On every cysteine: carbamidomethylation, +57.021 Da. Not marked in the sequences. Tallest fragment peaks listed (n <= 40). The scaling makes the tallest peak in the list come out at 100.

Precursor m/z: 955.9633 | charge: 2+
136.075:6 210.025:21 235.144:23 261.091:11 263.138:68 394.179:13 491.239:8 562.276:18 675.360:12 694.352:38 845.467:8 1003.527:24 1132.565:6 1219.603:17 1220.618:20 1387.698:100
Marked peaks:
m/z 491.239: y5
m/z 562.276: y6 +A
m/z 675.360: y7 +I
m/z 845.467: y9 +GI
m/z 1003.527: y11 +GT
m/z 263.138: b2 +VY
m/z 235.144: a2
m/z 136.075: imm. Y
Rank 1: VYM[Oxidation]QPASDGTGIIAGGAMR (0.85); or VYMQP[Oxidation]ASDGTGIIAGGAMR (0.05)
PTMs: oxidation on M3
Calculated monoisotopic mass: 1909.9026 Da
From protein: Small ribosomal subunit protein uS5 (rpsE, A0A9X8EDP8)
Location: 95-113
Species: Pseudomonas putida
Precursor neutral mass: 1909.912 Da

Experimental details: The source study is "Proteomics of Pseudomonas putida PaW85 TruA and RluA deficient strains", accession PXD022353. Species: Pseudomonas putida KT2440. Recorded for this sample: strain: PaW85 (KT2440 isogenic); material: whole cells; genotype: truA deletion; medium: M9 glucose + casamino acids; time: mid-log phase. Enzymatic digestion was performed using trypsin. Spectra from LTQ Orbitrap XL.